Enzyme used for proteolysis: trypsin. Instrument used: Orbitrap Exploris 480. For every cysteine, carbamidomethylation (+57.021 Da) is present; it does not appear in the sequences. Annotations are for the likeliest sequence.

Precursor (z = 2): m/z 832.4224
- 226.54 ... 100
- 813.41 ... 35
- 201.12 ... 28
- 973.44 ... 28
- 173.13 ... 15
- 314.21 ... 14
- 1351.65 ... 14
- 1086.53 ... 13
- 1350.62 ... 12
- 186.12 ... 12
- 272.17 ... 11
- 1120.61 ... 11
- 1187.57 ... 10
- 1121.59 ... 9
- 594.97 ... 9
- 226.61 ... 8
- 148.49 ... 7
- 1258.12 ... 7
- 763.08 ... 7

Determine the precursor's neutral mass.
Taking the proton mass 1.00728 off the m/z and then multiplying by 2 gives 1662.830 Da.

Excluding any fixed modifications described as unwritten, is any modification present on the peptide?
The answer is no.

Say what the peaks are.
y2 272.17; y7 813.41; y8 973.44; y9 1086.53; y10 1187.57; b2 201.12; b3 314.21; a2 173.13

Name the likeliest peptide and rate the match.
TVLYTLCPVTDEPR
How sure: confident

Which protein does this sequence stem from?
Uncharacterized protein (FOMPIDRAFT_130886, S8DUT2, Fomitopsis schrenkii), residues 215 to 228.